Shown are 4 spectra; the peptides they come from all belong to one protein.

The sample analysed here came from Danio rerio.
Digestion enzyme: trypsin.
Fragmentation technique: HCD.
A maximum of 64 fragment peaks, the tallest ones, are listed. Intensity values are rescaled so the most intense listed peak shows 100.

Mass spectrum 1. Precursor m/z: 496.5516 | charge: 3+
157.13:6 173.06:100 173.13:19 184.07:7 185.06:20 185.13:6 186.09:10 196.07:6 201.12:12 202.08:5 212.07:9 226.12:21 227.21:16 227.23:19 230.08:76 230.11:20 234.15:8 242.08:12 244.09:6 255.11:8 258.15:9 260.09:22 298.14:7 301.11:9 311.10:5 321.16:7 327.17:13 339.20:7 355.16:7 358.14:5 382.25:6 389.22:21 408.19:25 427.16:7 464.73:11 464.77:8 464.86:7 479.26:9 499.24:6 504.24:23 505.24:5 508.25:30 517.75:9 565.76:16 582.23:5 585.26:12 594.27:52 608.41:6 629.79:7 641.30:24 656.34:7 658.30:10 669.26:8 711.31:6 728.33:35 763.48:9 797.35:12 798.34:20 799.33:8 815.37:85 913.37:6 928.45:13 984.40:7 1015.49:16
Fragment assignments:
ion	m/z
y3	389.22
y4	504.24
y5	641.30
y5++	321.16
y6	728.33
y7	815.37
y7++	408.19
y8	928.45
y8++	464.73
y9	1015.49
y9++	508.25
y10++	565.76
y11++	594.27
y12++	629.79
y13++	658.30
b2	173.06
b3	230.08
b4	301.11
b5	358.14
b11	984.40
y2-NH3	258.15
y6-NH3	711.31
y7-H2O	797.35
y7-NH3	798.34
y9-H2O++	499.24
y11-H2O++	585.26
b3-H2O	212.07
a3	202.08
SL-CO internal	173.13
GGA internal	186.09
SL internal	201.12
GDS-H2O internal	242.08
AGD internal	244.09
GDS internal	260.09
SSHN(deam) internal	427.16
Putative IDs:
  DGGAGDSLSSHN(deam)NQK (high)

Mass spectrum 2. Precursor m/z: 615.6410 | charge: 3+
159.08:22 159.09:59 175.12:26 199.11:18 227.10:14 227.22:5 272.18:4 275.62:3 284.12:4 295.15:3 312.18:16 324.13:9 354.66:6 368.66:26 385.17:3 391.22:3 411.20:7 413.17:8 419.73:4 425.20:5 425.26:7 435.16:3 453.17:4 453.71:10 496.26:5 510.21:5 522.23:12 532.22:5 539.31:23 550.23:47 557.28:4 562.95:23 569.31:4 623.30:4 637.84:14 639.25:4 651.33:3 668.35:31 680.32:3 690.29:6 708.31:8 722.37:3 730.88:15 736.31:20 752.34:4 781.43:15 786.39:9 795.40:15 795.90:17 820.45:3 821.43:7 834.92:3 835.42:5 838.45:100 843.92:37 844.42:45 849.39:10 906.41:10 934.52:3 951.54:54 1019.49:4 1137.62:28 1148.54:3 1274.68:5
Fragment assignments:
ion	m/z
y1	175.12
y2	312.18
y3	425.26
y4	539.31
y5	668.35
y6	781.43
y6++	391.22
y7	838.45
y7++	419.73
y8	951.54
y9	1137.62
y9++	569.31
y10	1274.68
y10++	637.84
y12++	730.88
y13++	795.40
y14++	843.92
y14+++	562.95
b2	159.08
b4	385.17
y2-NH3	295.15
y5-NH3	651.33
y7-H2O	820.45
y7-NH3	821.43
y8-NH3	934.52
y13-H2O++	786.39
y14-H2O++	834.92
y14-NH3++	835.42
b7-H2O	690.29
TP internal	199.11
PE internal	227.10
PEG internal	284.12
PEGE internal	413.17
EGEH internal	453.17
GEHW internal	510.21
PEGEH internal	550.23
PEGEHW internal	736.31
immonium W	159.09
y13++ iso1	795.90
y14++ iso1	844.42
Putative IDs:
  GTPEGEHWLGLENIHR (very high)

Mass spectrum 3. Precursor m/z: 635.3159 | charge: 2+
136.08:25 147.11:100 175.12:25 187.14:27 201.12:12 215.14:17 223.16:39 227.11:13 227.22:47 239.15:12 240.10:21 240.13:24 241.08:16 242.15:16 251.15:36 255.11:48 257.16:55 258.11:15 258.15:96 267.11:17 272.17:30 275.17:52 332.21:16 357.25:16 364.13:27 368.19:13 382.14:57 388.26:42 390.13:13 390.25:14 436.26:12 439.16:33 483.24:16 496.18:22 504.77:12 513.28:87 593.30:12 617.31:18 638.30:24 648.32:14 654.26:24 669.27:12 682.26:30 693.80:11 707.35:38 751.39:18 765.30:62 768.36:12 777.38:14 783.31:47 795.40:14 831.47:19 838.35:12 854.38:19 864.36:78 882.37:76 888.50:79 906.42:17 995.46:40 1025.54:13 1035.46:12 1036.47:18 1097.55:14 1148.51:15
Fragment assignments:
ion	m/z
y1	147.11
y2	275.17
y3	388.26
y7	831.47
y8	888.50
y9++	513.28
b3	382.14
b4	439.16
b5	496.18
b6	682.26
b7	783.31
b8	882.37
b9	995.46
y2-H2O	257.16
y2-NH3	258.15
y9-NH3++	504.77
b3-H2O	364.13
b7-H2O	765.30
b8-H2O	864.36
a6	654.26
a8	854.38
TV internal	201.12
IQ internal	242.15
EH internal	267.11
Putative IDs:
  DEHGGWTVIQK (very high)

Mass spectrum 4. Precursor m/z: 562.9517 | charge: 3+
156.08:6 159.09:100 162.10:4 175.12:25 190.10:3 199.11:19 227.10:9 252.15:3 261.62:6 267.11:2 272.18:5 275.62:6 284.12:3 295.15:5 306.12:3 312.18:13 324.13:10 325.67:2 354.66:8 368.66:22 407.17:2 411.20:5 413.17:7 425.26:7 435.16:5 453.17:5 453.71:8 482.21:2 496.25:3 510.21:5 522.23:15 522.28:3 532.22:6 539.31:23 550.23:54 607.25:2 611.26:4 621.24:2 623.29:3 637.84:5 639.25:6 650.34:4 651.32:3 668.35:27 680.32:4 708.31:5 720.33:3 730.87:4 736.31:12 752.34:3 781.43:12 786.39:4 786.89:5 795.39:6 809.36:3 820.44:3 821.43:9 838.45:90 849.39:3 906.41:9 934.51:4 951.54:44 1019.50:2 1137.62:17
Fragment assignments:
ion	m/z
y1	175.12
y2	312.18
y3	425.26
y4	539.31
y5	668.35
y6	781.43
y7	838.45
y8	951.54
y9	1137.62
y10++	637.84
y12++	730.87
y13++	795.39
b2	227.10
b3	284.12
b4	413.17
b5	550.23
b5++	275.62
b6	736.31
b6++	368.66
b7	849.39
b8	906.41
b8++	453.71
b9	1019.50
y2-NH3	295.15
y4-NH3	522.28
y5-H2O	650.34
y5-NH3	651.32
y5-H2O++	325.67
y7-H2O	820.44
y7-NH3	821.43
y8-NH3	934.51
y13-H2O++	786.39
b5-H2O	532.22
a2	199.11
a5	522.23
a6	708.31
EH internal	267.11
GEH-H2O internal	306.12
GEH internal	324.13
EGEH internal	453.17
GEHW internal	510.21
immonium W	159.09
y13-H2O++ iso1	786.89
Putative IDs:
  PEGEHWLGLENIHR (very high)

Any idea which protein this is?
Microfibril-associated glycoprotein 4-like (LOC100334800, A0A2R8PYX8).

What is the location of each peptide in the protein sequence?
DEHGGWTVIQK (67-77), GTPEGEHWLGLENIHR (97-112), PEGEHWLGLENIHR (99-112), DGGAGDSLSSHNNQK (158-172).

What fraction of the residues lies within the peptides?
Together they cover 42 out of 246 residues (17%).